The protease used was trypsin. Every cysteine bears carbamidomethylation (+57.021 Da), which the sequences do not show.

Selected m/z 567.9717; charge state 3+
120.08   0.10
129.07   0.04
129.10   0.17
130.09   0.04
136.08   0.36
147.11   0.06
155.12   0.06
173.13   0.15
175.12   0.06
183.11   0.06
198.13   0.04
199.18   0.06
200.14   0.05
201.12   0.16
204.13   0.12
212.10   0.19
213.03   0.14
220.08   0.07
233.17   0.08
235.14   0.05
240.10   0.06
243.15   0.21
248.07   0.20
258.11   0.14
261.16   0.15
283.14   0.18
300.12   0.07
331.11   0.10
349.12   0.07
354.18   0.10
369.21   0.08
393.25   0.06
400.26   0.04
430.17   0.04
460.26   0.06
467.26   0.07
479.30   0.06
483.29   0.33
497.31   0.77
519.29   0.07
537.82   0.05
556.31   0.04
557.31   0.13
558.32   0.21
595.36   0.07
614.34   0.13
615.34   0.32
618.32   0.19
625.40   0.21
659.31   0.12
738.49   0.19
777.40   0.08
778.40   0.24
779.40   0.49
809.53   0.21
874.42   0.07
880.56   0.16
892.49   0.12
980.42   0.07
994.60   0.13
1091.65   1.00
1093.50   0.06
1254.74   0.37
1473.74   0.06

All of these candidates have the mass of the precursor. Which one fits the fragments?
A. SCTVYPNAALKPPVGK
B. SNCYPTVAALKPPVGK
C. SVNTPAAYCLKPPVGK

The answer is A. Ion types: b and y; matched: 14 for A, 9 for B and 7 for C.

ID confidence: 99%
Fragment ions: 1091.65 y11; 497.31 y5; 1254.74 y12; 136.08 imm Y; 778.40 b15++; 809.53 y8; 625.40 y6; 248.07 b2; 738.49 y7; 212.10 int PN; 283.14 int PNA; 129.10 y1-H2O; 880.56 y9; 201.12 int TV; 173.13 int TV-CO; 994.60 y10; 204.13 y2; 354.18 int PNAA; 331.11 b3-H2O; 220.08 a2; 595.36 int PNAALK; 349.12 b3; 467.26 int PNAAL; 183.11 int TV-H2O; 147.11 y1; 537.82 y11-NH3++; 400.26 y4; 130.09 y1-NH3; 430.17 b4-H2O